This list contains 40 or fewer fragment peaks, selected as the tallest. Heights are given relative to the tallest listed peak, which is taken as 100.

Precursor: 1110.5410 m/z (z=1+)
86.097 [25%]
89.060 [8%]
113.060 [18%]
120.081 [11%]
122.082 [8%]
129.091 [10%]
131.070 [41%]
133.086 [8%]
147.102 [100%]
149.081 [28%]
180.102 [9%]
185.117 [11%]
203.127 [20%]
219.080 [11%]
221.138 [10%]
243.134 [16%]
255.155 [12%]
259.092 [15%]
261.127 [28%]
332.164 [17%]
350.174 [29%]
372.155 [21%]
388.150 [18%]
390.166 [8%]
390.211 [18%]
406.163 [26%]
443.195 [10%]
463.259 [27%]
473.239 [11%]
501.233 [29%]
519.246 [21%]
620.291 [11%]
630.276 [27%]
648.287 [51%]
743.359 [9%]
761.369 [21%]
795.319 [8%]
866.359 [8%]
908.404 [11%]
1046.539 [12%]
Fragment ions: immonium L/I (86.097), immonium F (120.081), b2 (259.092), y3-H2O (332.164), y3 (350.174), int. EIM[Oxidation]-H2O (372.155), int. EIM[Oxidation] (390.166), b3 (406.163), y4 (463.259), b4-H2O (501.233), b4 (519.246), a5 (620.291), b5-H2O (630.276), b5 (648.287), b6-H2O (743.359), b6 (761.369), b7 (908.404), p-CH4SO (1046.539)
Plausible peptides: {"EEFLEIM[Oxidation]AL": "99%"}
Formula: C50H79N9O17S | Calculated monoisotopic mass: 1109.5315 Da | Mass error: +2.0 ppm | Explained intensity: 48% | Backbone bonds with an ion: 6 of 8 | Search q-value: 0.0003 | Residues whose order the peaks leave open: A8-L9

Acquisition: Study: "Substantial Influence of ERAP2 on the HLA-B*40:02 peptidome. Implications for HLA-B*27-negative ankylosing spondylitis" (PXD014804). The sample originates from Homo sapiens. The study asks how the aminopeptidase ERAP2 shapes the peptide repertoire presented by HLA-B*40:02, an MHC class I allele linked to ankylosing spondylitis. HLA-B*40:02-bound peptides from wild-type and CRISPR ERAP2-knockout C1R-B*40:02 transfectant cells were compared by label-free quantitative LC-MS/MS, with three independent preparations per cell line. Experimental condition: strain: HMy2.C1R transfected with HLA-B*40:02; material: B lymphoblastoid cells; extract: HLA class I-bound peptides (W6/32 immunoaffinity, acid elution). Keep in mind that nobody digested this sample with a protease before measuring it. Acquired on Q Exactive with HCD.